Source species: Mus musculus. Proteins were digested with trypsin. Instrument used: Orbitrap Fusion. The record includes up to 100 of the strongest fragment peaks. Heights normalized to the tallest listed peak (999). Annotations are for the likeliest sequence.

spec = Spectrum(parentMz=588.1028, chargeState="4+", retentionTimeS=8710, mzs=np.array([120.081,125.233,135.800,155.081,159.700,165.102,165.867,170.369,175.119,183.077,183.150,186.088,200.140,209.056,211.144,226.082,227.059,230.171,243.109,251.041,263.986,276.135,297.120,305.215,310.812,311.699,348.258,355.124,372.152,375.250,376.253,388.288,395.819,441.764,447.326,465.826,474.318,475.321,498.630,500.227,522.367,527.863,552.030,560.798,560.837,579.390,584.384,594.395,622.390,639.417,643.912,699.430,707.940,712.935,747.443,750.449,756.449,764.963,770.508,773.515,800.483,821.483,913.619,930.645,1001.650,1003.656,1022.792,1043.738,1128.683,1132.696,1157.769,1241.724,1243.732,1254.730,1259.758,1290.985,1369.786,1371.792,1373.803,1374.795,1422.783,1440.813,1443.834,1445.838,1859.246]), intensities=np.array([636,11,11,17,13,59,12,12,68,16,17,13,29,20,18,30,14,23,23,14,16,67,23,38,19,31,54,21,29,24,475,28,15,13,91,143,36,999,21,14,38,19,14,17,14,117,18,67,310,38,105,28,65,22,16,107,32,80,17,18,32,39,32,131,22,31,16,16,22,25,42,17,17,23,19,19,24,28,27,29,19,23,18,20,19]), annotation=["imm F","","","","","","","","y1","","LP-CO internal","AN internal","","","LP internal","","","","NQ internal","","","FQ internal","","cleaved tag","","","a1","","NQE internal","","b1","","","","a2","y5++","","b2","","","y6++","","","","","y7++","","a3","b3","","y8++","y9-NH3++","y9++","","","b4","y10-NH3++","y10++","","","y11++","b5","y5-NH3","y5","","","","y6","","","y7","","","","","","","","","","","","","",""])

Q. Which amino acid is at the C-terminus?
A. Arginine, written R.

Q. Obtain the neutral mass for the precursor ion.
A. The expression (m/z − 1.00728) × 4 evaluates to 2348.382 Da.

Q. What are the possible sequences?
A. (tmtpro)-AVFQANQENLPILK(tmtpro)R
Estimated confidence: 0.99

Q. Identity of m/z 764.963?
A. At m/z 764.963: y10++, corresponding to the last 10 residues (NQENLPILKR), charge 2+.

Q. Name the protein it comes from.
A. Sodium/potassium-transporting ATPase subunit alpha-1 (Atp1a1, Q8VDN2), residues 431 to 445.

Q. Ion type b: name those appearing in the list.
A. b1, b2, b3, b4 and b5.

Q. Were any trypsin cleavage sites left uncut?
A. Cleavage did not occur after K14; the total is 1.